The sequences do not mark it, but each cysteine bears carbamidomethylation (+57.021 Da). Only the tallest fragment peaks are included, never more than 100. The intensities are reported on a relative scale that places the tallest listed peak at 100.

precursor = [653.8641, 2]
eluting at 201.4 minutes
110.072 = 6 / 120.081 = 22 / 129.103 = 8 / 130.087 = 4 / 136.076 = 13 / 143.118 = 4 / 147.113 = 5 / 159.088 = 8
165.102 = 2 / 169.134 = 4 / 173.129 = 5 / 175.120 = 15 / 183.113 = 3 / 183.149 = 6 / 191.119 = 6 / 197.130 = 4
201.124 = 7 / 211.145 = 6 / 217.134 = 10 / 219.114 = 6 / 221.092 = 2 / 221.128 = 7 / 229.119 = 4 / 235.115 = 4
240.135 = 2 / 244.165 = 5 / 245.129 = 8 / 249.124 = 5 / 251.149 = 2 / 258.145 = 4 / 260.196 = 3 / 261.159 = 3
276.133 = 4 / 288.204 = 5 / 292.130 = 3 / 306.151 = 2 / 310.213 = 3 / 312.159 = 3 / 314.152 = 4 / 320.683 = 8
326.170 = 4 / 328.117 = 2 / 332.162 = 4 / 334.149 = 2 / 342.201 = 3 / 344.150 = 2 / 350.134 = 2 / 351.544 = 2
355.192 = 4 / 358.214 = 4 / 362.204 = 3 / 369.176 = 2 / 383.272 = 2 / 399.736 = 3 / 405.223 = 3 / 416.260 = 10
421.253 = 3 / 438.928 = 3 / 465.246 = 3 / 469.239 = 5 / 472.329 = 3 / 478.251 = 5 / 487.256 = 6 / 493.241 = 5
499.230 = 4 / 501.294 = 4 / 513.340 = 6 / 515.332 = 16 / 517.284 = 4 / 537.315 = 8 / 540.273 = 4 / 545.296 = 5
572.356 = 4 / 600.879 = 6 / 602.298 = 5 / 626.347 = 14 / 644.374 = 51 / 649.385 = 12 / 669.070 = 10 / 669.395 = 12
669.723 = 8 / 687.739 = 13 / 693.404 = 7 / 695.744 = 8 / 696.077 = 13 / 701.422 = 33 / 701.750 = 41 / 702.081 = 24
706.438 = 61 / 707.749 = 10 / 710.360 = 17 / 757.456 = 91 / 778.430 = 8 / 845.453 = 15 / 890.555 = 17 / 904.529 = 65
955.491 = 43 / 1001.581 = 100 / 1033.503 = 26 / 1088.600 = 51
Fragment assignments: {"1001.581": "y9", "757.456": "y7", "904.529": "y8", "644.374": "y6", "120.081": "imm F", "515.332": "y5", "175.120": "y1", "416.260": "y4", "191.119": "a2", "219.114": "b2", "487.256": "internal PFIE", "332.162": "internal FSP", "501.294": "y9 2+", "314.152": "internal FSP-H2O", "358.214": "internal PFI", "342.201": "internal IEV"}
Possible identities:
1. AFSPFIEVGLAR (near certain)
Modifications: none | Chemical formula: C62H95N15O16 | Calculated mass: 1305.7081 Da | Explained intensity: 36% | Protein: WDHD1/CFT4 second beta-propeller domain-containing protein (BN1205_096600, A0A125YH96) | Location: 439-450 | Species: Toxoplasma gondii | Measured neutral mass: 1305.714 Da | Order not shown by the fragments: A1-F2, G9-A11

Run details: Species listed for the study: Homo sapiens and Toxoplasma gondii RH. Sample conditions: strain: RH AP2XII-1 mAID / AP2XI-2 mAID; material: infected human foreskin fibroblast cells; genotype: AP2XII-1 and AP2XI-2 conditional double knockdown (auxin-inducible degron); treatment: indole-3-acetic acid (AP2 depletion); time: 48 h; medium: DMEM with 10% fetal bovine serum. Proteins were digested with trypsin. Note that the instrument was Q Exactive HF.